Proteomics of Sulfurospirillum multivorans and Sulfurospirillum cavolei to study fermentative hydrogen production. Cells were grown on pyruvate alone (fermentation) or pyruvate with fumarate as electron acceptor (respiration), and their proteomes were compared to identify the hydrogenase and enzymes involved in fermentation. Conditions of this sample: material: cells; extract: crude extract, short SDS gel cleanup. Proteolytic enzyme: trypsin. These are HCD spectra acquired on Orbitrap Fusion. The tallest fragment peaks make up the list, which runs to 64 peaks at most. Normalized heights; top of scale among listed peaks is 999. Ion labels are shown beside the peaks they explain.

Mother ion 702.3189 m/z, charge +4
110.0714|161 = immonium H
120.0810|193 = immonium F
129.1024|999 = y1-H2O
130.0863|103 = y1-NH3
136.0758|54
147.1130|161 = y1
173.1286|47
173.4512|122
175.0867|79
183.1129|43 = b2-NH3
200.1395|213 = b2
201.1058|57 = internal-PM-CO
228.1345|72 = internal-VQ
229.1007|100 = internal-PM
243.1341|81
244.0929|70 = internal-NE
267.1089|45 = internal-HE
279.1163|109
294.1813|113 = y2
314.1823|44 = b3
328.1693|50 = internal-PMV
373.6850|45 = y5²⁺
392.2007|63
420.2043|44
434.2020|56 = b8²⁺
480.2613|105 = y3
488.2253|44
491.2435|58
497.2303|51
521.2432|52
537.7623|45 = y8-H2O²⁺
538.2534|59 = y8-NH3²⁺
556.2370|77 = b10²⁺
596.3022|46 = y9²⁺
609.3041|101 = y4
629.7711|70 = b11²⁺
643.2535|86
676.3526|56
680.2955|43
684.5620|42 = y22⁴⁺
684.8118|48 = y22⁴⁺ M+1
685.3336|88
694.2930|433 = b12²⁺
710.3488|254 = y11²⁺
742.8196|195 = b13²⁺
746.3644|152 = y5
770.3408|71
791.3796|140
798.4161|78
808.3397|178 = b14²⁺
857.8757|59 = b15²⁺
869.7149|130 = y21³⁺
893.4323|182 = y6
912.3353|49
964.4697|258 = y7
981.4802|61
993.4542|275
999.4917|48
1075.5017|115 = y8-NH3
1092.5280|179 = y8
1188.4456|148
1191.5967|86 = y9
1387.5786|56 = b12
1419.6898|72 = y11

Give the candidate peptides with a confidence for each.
{"AKNEESAHEDFEPMVQAFHEWFK": "99%"}